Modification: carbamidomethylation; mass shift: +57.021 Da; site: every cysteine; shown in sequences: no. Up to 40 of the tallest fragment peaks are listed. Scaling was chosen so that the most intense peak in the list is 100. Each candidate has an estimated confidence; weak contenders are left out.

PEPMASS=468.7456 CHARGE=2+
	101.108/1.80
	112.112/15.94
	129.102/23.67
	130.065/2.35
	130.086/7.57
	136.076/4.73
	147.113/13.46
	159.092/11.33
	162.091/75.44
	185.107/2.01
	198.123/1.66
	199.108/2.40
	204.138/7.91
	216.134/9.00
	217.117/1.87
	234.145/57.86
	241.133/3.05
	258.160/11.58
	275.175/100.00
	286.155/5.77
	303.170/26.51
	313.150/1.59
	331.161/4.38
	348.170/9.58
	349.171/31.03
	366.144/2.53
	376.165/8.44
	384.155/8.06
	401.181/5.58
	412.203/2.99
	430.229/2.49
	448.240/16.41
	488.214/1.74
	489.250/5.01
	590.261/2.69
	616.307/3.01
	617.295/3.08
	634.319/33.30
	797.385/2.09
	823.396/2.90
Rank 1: [Delta:H(2)C(2)]-LYWVDSK
Conf.: fairly high, 85%
PTMs: an acetaldehyde adduct on the N-terminus
Precursor mass error: +1.5 ppm
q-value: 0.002
Labelled peaks:
m/z 101.11: immonium K
m/z 112.11: a1
m/z 129.10: y1-H2O
m/z 130.09: y1-NH3
m/z 136.08: immonium Y
m/z 147.11: y1
m/z 159.09: immonium W
m/z 216.13: y2-H2O
m/z 217.12: y2-NH3
m/z 234.15: y2
m/z 258.16: int. WV-CO
m/z 275.18: a2
m/z 286.16: int. WV
m/z 303.17: b2
m/z 331.16: y3-H2O
m/z 349.17: y3
m/z 401.18: int. WVD
m/z 430.23: y4-H2O
m/z 448.24: y4
m/z 488.21: int. WVDS
m/z 489.25: b3
m/z 616.31: y5-H2O
m/z 617.30: y5-NH3
m/z 634.32: y5
m/z 797.39: y6

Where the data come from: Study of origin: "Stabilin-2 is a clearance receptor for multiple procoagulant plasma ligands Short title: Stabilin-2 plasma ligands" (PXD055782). The sample under study is from Homo sapiens. Conditions of this sample: material: cultured cells incubated with human plasma; treatment: human plasma and biotin (TurboID proximity labeling); extract: streptavidin pull-down of biotinylated proteins. Proteins were digested with trypsin. Recorded with HCD fragmentation (instrument: Q Exactive).